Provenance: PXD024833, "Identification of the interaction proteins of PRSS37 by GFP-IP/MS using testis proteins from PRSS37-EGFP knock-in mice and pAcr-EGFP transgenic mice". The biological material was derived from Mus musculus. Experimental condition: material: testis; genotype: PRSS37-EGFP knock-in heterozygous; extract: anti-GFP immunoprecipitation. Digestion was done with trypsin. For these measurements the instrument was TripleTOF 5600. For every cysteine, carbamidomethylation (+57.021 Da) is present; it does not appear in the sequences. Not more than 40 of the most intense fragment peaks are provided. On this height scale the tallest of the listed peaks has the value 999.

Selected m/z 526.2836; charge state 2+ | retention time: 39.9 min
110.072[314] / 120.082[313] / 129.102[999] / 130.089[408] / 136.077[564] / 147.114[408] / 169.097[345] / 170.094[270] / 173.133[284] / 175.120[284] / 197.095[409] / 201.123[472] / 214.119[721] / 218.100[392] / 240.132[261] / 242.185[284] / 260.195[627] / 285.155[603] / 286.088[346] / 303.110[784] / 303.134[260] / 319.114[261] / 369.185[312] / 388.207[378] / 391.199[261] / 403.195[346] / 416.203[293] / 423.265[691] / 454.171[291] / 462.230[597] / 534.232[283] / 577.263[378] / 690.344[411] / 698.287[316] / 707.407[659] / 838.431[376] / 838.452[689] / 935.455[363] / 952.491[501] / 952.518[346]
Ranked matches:
#1 VNMGNIYLK (confidence 0.99)
Modifications: none; Molecular formula: C47H78N12O13S; Precursor error: -0.5 ppm; Bonds covered: 6 of 8; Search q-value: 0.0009; Protein match: Intraflagellar transport protein 88 homolog (Ift88, Q61371)
Matched peaks:
y1 147.114
y2 260.195
y3 423.265
y6 707.407
y7 838.452
y8 952.491
b2 214.119
y1-H2O 129.102
y1-NH3 130.089
y2-H2O 242.185
y8-NH3 935.455
b2-NH3 197.095
internal GNI 285.155
internal NIY 391.199
imm. Y 136.077